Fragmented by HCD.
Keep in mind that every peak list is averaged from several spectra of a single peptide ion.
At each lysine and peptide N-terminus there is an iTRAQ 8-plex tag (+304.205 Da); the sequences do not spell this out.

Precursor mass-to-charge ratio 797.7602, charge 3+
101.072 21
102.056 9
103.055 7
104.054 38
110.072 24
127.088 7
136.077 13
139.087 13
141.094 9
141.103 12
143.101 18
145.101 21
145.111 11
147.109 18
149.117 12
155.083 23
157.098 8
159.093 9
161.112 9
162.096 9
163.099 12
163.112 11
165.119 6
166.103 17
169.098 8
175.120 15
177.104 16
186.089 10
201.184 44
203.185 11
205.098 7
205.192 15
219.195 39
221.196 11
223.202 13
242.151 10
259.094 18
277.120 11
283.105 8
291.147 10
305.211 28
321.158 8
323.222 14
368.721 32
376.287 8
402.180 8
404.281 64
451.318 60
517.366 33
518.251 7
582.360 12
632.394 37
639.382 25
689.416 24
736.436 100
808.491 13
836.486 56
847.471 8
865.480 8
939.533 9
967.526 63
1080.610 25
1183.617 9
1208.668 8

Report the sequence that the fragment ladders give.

The precursor at m/z 797.7602, charge 3+, has a neutral mass of 2390.259 Da.

y ladder (C-terminus first), start = water + proton (19.018):
y1 451.318: +432.300 = K(+304.21)
y2 582.360: +131.042 = M
y3 639.382: +57.022 = G
y4 736.436: +97.054 = P
y5 865.480: +129.044 = E
y 1183.617: +318.137 = unidentified residues
From the last y ion to the whole peptide (MH+): 1207.65 = unidentified residues

Starting from a proton (1.007), the b series reads from the N-terminus:
b1 404.281: +403.274 = V with the terminal +304.21
b2 517.366: +113.085 = L/I
b3 632.394: +115.028 = a mass that would fit D
b4 689.416: +57.022 = G
b5 836.486: +147.070 = F
b6 967.526: +131.040 = M
b7 1080.610: +113.084 = L/I
b8 1208.668: +128.058 = Q

Result: VL<gap 115.028>GFMLQ<gap 318.137>EPGMK, incomplete where a mass is shown. L stands for leucine or isoleucine, which have the same mass.

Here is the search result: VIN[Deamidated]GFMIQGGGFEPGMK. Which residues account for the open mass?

Gap 115.028 -> N[Deamidated] (115.027)
Gap 318.137 -> GGGF (318.133)
The peptide's calculated mass is 2390.259 Da.

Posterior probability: 0.99
Matched peaks:
736.436: y4
404.281: b1
967.526: b6
451.318: y1
836.486: b5
104.054: immonium M
632.394: b3
517.366: b2
368.721: y4(2+)
305.211: cleaved tag
639.382: y3
1080.610: b7
689.416: b4
155.083: PG internal
101.072: immonium Q
177.104: GF-28 internal
808.491: a5
582.360: y2
277.120: FE internal
242.151: IQ internal
186.089: QG internal
102.056: immonium E
939.533: a6
1183.617: y9
847.471: y5-18
865.480: y5
376.287: a1
1208.668: b8
127.088: PG-28 internal
205.098: GF internal